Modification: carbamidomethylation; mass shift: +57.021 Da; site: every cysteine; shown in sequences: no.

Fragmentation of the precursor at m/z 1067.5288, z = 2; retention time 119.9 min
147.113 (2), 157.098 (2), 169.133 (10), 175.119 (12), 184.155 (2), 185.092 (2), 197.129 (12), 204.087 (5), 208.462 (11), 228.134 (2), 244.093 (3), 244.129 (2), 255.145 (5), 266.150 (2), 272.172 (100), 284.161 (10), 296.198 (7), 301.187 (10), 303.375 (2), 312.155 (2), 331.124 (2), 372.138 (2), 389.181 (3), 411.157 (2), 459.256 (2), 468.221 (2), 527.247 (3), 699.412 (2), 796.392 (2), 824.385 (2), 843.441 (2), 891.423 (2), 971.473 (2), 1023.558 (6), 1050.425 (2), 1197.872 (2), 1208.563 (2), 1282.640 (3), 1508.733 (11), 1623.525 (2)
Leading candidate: DQSPVVPEPVDQGPMVSAPGK
Match confidence: 90%
Not ruled out: none found
Monoisotopic mass: 2133.0412 Da; Mass error: +0.9 ppm; Cleavages seen: 9 of 20; Taxon: Felis catus; Precursor neutral mass: 2133.043 Da; Order taken from the database: D1-Q2, P4-V5, P7-E8, P9-Q12, G13-V16, S17-A18, P19-G20
Peak identities: 147.113: y1+, 244.093: b2+, 284.161: y3-NH3+, 301.187: y3+, 331.124: b3+, 411.157: b4-NH3+, 459.256: y5+, 527.247: b5+, 843.441: y9+, 1282.640: y13+, 1508.733: y15+

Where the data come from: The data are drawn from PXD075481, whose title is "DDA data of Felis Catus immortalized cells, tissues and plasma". Source organism: Felis catus. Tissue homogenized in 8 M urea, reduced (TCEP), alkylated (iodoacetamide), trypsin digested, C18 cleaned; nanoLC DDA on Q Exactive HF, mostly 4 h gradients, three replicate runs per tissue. Digested with trypsin. Peptides were fragmented with HCD and the spectra were recorded on Q Exactive HF.